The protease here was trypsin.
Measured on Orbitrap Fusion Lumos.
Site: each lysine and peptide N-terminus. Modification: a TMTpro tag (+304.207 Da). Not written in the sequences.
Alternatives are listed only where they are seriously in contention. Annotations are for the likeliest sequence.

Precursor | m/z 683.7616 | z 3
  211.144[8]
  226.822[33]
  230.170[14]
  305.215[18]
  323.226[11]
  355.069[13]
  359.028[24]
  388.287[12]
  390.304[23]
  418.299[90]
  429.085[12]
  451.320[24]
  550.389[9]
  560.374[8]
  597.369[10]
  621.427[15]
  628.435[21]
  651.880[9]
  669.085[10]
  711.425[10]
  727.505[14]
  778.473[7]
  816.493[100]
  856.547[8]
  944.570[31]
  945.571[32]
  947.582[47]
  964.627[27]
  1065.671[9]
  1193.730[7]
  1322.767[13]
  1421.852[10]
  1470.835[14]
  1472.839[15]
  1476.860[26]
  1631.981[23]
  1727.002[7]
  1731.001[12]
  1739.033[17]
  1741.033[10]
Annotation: 964.627 y5, 1065.671 y6 +T, 1193.730 y7 +Q, 597.369 y7^2, 1322.767 y8 +E, 1421.852 y9 +V, 711.425 y9^2, 1631.981 y11 +PI, 816.493 y11^2, 418.299 b1 +L, 628.435 b3 +PI, 727.505 b4 +V, 856.547 b5 +E, 390.304 a1, 211.144 internal-PI, 305.215 whole tag
ID: LPIVEQTPLFKR (99%)
Modified residues: only the fixed ones; Theoretical neutral mass: 2048.2643 Da; Mass error: -0.7 ppm; Matched intensity: 49%; Residues whose order the peaks leave open: P2-I3, P8-R12